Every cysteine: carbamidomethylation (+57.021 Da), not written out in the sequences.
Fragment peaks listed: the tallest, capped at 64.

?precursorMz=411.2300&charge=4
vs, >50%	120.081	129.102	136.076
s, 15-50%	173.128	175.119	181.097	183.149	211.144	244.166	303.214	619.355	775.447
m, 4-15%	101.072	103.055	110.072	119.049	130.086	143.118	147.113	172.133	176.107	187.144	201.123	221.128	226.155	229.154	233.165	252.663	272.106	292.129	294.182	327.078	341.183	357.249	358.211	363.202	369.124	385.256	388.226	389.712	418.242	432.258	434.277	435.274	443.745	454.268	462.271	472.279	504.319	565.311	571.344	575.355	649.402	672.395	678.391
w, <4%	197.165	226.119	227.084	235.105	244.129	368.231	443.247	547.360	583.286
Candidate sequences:
- KYAVLYQ[Deamidated]PLFDKR	95%
Modifications: deamidation on Q7
Elemental formula: C79H120N18O20
Mass error: -1.1 ppm
Matched intensity: 42%
Cleavages seen: 9 of 12
Taxon: Homo sapiens
Measured neutral mass: 1640.891 Da
Residues the ladder does not order: K1-A3, Y6-Q7
Labelled peaks: 120.08 imm(F) | 136.08 imm(Y) | 175.12 y1 | 303.21 y2 | 358.21 PLF internal | 363.20 b3 | 388.23 y6 2+ | 418.24 y3 | 434.28 a4 | 443.75 y7-H2O 2+ | 462.27 b4 | 547.36 a5 | 565.31 y4 | 575.36 b5 | 678.39 y5 | 775.45 y6

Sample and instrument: Source organism: Homo sapiens. Conditions of this sample: material: peripheral blood mononuclear cells; treatment: inflammatory stimulation plus dexamethasone; extract: cytoplasmic proteins. The peptides come from proteins digested with trypsin. Peptide fragmentation: HCD.